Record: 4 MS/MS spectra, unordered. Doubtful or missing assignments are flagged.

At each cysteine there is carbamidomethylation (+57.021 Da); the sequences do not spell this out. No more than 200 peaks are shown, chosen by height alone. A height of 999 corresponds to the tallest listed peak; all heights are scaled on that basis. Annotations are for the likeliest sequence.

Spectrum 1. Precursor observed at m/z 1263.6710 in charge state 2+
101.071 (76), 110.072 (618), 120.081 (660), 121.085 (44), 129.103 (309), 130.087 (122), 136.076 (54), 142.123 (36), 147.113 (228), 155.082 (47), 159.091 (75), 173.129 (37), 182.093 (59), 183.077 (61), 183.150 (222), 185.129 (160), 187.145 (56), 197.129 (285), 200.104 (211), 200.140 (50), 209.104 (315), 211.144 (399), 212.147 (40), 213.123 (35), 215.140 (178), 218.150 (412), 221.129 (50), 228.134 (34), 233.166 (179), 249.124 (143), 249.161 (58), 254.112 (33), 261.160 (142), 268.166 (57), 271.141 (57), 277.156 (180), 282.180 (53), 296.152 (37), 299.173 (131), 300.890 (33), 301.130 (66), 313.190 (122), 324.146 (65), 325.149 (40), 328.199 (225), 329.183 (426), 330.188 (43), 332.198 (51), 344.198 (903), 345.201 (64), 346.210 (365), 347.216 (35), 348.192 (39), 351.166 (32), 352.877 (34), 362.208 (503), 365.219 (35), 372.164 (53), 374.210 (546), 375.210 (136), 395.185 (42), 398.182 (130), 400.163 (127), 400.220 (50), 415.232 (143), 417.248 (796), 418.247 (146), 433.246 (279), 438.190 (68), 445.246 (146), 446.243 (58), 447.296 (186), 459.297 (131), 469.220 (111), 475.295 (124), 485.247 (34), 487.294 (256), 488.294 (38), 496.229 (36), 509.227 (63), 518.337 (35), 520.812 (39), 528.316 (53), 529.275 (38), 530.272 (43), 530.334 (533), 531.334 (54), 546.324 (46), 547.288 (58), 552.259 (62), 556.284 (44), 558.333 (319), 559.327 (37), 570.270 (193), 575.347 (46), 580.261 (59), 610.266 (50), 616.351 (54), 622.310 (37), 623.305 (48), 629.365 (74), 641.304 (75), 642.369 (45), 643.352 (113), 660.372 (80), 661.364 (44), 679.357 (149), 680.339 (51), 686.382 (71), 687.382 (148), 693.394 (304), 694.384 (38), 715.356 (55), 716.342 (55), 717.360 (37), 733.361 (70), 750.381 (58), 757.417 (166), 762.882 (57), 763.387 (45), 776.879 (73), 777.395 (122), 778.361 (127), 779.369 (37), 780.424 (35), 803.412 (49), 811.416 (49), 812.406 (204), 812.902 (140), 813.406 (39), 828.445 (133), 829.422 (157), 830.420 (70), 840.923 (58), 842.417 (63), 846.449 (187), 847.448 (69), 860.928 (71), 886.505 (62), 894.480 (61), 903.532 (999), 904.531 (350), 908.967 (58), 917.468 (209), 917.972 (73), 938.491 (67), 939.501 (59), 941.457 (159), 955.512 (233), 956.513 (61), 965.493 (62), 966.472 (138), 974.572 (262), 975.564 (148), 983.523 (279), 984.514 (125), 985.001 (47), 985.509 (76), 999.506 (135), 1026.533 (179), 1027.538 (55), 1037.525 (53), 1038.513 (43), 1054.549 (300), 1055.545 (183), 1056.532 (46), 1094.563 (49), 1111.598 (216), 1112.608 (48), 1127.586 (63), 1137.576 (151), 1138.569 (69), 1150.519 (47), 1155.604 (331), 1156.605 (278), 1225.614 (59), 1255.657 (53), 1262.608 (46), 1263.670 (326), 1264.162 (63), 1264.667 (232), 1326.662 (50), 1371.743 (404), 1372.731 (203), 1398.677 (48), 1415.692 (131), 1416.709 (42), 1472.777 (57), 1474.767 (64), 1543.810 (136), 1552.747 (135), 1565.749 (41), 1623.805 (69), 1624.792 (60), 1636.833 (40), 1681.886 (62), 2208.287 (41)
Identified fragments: Q immonium 101.071 | H immonium 110.072 | F immonium 120.081 | F immonium isotope 121.085 | y1-18 129.103 | y1-17 130.087 | Y immonium 136.076 | y1 147.113 | W immonium 159.091 | internal PL-28 183.150 | internal LA 185.129 | a2 187.145 | b2-18 197.129 | internal AQ 200.104 | y2-18 200.140 | internal HA 209.104 | internal PL 211.144 | internal PL isotope 212.147 | b2 215.140 | y2 218.150 | internal TF-28 221.129 | internal FL-28 233.166 | internal TF 249.124 | internal LY-28 249.161 | internal FL 261.160 | internal AQA 271.141 | internal LY 277.156 | internal APL 282.180 | internal WH-28 296.152 | internal LAN 299.173 | internal NW 301.130 | internal LAQ 313.190 | internal WH 324.146 | y3-18 328.199 | y3-17 329.183 | y3-17 isotope 330.188 | internal FLA 332.198 | b3-18 344.198 | b3-18 isotope 345.201 | y3 346.210 | y3 isotope 347.216 | internal YLA 348.192 | b3 362.208 | internal ANW 372.164 | internal PLY 374.210 | internal PLY isotope 375.210 | internal WHA 395.185 | internal PYH 398.182 | y4-17 400.220 | y4 417.248 | y4 isotope 418.247 | internal TFLA 433.246 | internal NWH 438.190 | internal APLY 445.246 | internal FLAN 446.243 | a4 447.296 | internal PYHA 469.220 | b4 475.295 | internal PLYL 487.294 | internal PLYL isotope 488.294 | internal WHAT 496.229 | internal ANWH 509.227 | a5 518.337 | b5-18 528.316 | y5 530.334 | y5 isotope 531.334 | b5 546.324 | internal PLYLA 558.333 | b6-18 642.369 | b6-17 643.352 | b6 660.372 | internal PYHAPL 679.357 | y12^2 686.382 | y6 693.394 | b13^2 776.879 | b14-18^2 803.412 | b14^2 812.406 | b14^2 isotope 812.902 | b14^2 2nd isotope 813.406 | b7-18 828.445 | b7-17 829.422 | b7-17 isotope 830.420 | b7 846.449 | b7 isotope 847.448 | b15^2 860.928 | y8-17 886.505 | y8 903.532 | y8 isotope 904.531 | b16-17^2 908.967 | b16^2 917.468 | b16^2 isotope 917.972 | a8 955.512 | a8 isotope 956.513 | b8-18 965.493 | b8-17 966.472 | y9 974.572 | b8 983.523 | y18^2 1026.533 | b9-17 1037.525 | b9 1054.549 | b9 isotope 1055.545 | b10-18 1137.576 | b10 1155.604 | b10 isotope 1156.605 | prec^2 1263.670 | prec^2 isotope 1264.162 | y12 1371.743 | b12-17 1398.677 | b12 1415.692 | y13 1472.777 | y14 1543.810 | b13 1552.747 | b14 1623.805
Peptide: ITFLANWHATPYHAPLYLAQAK - 99%
Modifications: none
Monoisotopic mass: 2525.3219 Da
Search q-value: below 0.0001
Source protein: 4-amino-5-hydroxymethyl-2-methylpyrimidine phosphate synthase (nmt-1, A7UXC1)
Protein positions: 6-27
Taxon: Neurospora crassa

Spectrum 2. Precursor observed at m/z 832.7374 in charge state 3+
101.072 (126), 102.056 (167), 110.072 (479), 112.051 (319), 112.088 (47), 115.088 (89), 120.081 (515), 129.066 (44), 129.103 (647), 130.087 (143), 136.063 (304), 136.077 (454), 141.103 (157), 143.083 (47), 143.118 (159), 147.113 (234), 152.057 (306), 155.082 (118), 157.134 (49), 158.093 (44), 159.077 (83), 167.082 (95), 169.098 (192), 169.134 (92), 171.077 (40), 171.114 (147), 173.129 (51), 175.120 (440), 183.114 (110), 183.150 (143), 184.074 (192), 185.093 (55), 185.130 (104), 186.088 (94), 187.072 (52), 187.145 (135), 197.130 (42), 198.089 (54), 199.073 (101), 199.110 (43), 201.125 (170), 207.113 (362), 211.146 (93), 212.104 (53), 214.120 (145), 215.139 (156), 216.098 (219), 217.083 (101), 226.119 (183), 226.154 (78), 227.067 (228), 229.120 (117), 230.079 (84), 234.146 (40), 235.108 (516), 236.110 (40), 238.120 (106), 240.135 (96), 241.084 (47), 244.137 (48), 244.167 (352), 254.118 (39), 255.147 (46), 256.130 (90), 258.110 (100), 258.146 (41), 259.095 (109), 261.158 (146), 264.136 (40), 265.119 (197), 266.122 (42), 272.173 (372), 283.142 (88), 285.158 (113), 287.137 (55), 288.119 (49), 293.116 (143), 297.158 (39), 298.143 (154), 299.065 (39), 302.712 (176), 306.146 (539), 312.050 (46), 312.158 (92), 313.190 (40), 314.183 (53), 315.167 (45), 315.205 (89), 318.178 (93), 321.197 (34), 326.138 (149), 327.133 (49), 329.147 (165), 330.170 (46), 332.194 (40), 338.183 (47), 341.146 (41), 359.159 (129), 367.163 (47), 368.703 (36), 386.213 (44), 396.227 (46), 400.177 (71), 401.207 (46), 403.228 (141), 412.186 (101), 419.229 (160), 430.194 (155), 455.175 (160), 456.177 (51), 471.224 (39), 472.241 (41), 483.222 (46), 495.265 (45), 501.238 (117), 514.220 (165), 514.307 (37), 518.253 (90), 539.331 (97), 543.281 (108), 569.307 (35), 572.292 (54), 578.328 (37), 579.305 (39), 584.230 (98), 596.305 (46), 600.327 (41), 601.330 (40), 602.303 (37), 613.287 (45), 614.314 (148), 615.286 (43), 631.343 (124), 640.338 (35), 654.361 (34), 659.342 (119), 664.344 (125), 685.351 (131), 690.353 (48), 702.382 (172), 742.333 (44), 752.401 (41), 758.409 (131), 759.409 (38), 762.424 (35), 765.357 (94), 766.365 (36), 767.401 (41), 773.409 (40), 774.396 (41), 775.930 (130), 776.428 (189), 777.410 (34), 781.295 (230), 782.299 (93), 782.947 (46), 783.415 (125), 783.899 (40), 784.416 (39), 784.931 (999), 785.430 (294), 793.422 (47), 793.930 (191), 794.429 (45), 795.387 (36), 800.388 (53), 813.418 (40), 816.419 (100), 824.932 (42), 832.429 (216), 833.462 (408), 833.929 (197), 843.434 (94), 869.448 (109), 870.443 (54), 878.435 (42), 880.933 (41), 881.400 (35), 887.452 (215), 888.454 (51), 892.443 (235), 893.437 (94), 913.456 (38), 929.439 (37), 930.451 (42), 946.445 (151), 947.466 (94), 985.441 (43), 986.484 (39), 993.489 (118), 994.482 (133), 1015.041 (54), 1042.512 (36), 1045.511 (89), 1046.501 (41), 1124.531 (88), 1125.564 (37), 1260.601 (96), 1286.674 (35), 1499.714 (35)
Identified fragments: y1-18 129.103 | y1-17 130.087 | y1 147.113 | a2 187.145 | b2-18 197.130 | b2 215.139 | y5-17^2 258.146 | y2 261.158 | b3-18 312.158 | y3 318.178 | b3 330.170 | y6-18^2 341.146 | b4 401.207 | y4 419.229 | b5 472.241 | y5-18 514.307 | b6 543.281 | b7-18 596.305 | b7 614.314 | b8 685.351 | y7-98 702.382 | y8-98 816.419 | y9-98 887.452 | y9-98 isotope 888.454 | y9 985.441 | y13-98 1286.674
Peptide: ITDAAAAAVNDVTNALANTS(+79.97)LTGNK - 55% / ITDAAAAAVNDVTNALANT(+79.97)SLTGNK - 35%
Localization is not certain.
Source protein: Grp1p (NCU07735, Q7S8Q6)
Protein positions: 8-32
Taxon: Neurospora crassa

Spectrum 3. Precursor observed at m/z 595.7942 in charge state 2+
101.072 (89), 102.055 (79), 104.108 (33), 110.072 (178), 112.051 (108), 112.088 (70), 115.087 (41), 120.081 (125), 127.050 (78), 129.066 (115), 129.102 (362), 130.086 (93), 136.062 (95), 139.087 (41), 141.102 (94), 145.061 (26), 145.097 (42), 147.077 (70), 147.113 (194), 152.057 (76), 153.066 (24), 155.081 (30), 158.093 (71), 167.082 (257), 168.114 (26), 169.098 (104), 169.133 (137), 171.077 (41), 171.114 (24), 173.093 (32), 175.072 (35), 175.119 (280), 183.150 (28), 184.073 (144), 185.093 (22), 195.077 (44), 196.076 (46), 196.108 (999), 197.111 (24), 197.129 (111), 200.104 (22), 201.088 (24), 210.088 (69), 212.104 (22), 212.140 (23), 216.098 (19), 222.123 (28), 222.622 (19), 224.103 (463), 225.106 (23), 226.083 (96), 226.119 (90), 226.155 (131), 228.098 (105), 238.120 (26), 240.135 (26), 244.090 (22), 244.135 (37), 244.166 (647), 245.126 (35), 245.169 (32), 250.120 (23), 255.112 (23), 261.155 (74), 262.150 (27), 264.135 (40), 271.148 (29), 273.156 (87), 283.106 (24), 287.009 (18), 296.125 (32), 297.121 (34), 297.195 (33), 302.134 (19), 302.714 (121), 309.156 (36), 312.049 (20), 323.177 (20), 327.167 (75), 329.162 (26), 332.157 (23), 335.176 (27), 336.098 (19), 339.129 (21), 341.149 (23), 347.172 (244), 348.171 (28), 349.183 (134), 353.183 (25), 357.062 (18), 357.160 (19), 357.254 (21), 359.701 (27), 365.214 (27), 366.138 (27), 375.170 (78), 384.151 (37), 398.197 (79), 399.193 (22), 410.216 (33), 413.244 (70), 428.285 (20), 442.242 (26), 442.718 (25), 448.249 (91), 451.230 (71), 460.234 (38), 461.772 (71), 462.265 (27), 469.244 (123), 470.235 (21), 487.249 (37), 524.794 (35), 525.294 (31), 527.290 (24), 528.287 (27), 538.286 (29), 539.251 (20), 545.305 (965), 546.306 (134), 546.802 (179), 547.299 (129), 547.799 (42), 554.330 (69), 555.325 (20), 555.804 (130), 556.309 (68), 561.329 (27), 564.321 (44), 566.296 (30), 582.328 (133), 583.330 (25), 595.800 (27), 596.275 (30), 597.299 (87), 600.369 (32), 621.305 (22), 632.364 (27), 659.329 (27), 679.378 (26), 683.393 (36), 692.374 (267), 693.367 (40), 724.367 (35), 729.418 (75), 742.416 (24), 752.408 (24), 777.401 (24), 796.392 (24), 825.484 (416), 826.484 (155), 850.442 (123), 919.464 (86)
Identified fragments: Q immonium 101.072 | y1-18 129.102 | y1-17 130.086 | y1 147.113 | b2-98 171.077 | y2-18 226.155 | y2 244.166 | y2 isotope 245.169 | y3 357.254 | y8^2 413.244 | y4 428.285 | y9^2 461.772 | prec-98^2 546.802 | prec-98^2 isotope 547.299 | prec-98^2 2nd isotope 547.799 | y6 600.369 | y8 825.484 | y8 isotope 826.484
Peptide: TS(+79.97)PPQTAALPK - 85% / T(+79.97)SPPQTAALPK - 15%
Localization is not certain.
Modifications: phosphorylation on S2
Monoisotopic mass: 1189.5744 Da
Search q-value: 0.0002
Source protein: Proteophosphoglycan 5 (NCU06223, Q7SBT2)
Protein positions: 208-218
Taxon: Neurospora crassa

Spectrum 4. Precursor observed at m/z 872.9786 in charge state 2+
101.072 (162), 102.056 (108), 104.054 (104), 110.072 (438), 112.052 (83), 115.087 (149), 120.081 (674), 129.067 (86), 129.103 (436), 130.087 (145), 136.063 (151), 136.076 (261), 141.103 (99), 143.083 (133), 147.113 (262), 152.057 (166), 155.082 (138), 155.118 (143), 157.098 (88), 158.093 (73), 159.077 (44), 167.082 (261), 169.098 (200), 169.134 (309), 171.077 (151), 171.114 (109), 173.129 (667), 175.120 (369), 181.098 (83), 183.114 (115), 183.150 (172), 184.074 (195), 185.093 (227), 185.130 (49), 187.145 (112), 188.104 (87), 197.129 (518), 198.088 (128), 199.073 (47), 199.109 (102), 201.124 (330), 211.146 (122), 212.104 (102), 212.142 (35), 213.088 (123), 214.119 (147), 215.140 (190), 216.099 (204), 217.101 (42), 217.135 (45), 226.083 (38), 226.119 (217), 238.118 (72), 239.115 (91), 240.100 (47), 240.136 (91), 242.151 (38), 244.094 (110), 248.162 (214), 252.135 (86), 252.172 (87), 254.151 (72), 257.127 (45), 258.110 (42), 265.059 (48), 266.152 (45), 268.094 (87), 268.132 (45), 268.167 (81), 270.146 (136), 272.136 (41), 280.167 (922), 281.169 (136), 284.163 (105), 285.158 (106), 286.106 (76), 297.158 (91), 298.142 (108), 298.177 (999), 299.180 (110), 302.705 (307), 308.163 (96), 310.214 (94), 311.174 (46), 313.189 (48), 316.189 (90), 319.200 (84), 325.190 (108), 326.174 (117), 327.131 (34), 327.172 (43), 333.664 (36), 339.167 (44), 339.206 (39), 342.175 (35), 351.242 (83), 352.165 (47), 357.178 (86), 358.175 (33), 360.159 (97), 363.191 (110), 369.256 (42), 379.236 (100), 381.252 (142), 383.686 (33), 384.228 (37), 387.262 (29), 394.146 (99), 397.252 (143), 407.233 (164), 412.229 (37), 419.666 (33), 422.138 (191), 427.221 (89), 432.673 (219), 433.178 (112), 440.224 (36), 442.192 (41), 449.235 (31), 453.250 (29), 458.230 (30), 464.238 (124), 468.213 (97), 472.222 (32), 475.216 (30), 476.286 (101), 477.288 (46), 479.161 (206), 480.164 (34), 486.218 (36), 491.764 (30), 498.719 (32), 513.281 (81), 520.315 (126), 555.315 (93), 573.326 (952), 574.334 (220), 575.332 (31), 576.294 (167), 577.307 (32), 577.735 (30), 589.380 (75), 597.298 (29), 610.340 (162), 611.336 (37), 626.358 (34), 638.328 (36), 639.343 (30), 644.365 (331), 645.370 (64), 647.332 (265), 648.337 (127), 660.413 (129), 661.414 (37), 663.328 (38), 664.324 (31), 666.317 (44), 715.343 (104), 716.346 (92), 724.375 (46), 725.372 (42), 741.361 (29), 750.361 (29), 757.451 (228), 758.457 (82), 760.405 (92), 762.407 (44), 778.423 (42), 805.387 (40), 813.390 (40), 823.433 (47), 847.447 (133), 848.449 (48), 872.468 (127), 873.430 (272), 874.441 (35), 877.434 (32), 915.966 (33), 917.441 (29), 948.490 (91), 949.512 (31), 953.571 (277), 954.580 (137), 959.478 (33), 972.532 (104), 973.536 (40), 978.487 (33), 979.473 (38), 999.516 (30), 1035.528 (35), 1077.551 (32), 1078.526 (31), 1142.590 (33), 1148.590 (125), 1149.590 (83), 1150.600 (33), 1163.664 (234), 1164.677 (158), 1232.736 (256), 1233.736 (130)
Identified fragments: y1-18 129.103 | y1-17 130.087 | y1 147.113 | a2 187.145 | b2-18 197.129 | b2 215.140 | y2 248.162 | b3-18 298.177 | b3-18 isotope 299.180 | internal LPV 310.214 | b3 316.189 | internal PLD 326.174 | y3 363.191 | internal PVLA 381.252 | b4-18 397.252 | internal PLDT 427.221 | y5-18 555.315 | y5 573.326 | y5 isotope 574.334 | y5 2nd isotope 575.332 | y6-18 626.358 | y6 644.365 | y6 isotope 645.370 | y7 757.451 | y7 isotope 758.457 | y9 953.571 | y9 isotope 954.580 | y12-98 1232.736 | y12-98 isotope 1233.736
Peptide: LTTVPS(+79.97)LPVLAPLDTK - 95%
Modifications: phosphorylation on S6
Monoisotopic mass: 1743.9424 Da
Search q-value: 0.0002
Source protein: Sec7 domain-containing protein (NCU02347, Q7S408)
Protein positions: 337-352
Taxon: Neurospora crassa

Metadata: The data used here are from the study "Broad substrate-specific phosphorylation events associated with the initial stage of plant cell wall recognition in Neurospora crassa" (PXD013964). Organism(s): Neurospora crassa. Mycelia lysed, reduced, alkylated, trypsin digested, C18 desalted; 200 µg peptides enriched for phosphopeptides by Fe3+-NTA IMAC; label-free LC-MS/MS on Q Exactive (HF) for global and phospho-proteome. Proteolytic enzyme: trypsin.